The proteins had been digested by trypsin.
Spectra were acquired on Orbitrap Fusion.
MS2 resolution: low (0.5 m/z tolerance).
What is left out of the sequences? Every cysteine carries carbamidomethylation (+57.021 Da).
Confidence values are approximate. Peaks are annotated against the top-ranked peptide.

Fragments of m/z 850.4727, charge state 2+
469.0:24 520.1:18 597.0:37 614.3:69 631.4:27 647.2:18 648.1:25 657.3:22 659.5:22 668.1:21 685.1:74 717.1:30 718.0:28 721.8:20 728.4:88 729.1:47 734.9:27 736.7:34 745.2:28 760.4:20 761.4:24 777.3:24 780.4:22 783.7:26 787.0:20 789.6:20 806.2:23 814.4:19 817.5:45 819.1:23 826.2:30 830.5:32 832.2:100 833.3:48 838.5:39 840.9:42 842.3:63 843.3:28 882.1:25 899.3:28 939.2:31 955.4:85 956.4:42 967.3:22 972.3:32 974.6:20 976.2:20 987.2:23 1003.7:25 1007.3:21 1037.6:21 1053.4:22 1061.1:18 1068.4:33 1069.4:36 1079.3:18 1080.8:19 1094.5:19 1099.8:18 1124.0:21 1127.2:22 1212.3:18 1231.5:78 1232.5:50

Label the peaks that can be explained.
* 842.3 = y7
* 955.4 = y8
* 1068.4 = y9
* 1231.5 = y10
* 736.7 = y13²⁺
* 745.2 = b7
* 972.3 = b9
* 1069.4 = b10
* 843.3 = y7 isotope
* 956.4 = y8 isotope
* 1232.5 = y10 isotope

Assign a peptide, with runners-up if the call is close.
INAGIYLLNPEVLDR
ID confidence: 99%
Could also be: none close

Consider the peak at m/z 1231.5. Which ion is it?
It is y10 at m/z 1231.5: the last 10 residues (YLLNPEVLDR), charge 1+.

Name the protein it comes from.
mannose-1-phosphate guanylyltransferase (KP509_20G069400, A0A8T2SG41), residues 172 to 186.

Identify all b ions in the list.
b7, b9 and b10.

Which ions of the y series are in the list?
y7, y8, y9, y10 and y13.